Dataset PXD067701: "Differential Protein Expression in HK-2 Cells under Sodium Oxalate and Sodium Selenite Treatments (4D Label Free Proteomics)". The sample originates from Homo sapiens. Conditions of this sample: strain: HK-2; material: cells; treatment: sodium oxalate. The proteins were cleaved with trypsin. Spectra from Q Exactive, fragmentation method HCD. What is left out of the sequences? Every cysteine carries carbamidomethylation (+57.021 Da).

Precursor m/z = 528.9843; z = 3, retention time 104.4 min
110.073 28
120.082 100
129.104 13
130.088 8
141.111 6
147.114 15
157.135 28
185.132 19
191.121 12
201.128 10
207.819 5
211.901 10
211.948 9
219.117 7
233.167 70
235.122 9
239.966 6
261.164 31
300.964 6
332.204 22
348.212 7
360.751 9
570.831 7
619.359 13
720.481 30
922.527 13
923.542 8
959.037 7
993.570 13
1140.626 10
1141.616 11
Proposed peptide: FIAIFASDPHIIIK [probable]
Precursor error: +14.8 ppm | Cleavages seen: 7 of 13 | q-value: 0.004 | Protein match: Kinase D-interacting substrate of 220 kDa (KIDINS220, Q9ULH0) | Position in protein: 800-813 | Taxon: Homo sapiens | Precursor neutral mass: 1583.931 Da | Order not shown by the fragments: F1-I2, S7-D8, P9-I13
Annotation: 110.073 is imm(H); 120.082 is imm(F); 129.104 is y1-H2O; 130.088 is y1-NH3; 147.114 is y1; 233.167 is a2; 235.122 is internal-PH; 261.164 is b2; 332.204 is b3; 360.751 is y6(2+); 570.831 is y10(2+); 720.481 is y6; 922.527 is y8; 993.570 is y9; 1140.626 is y10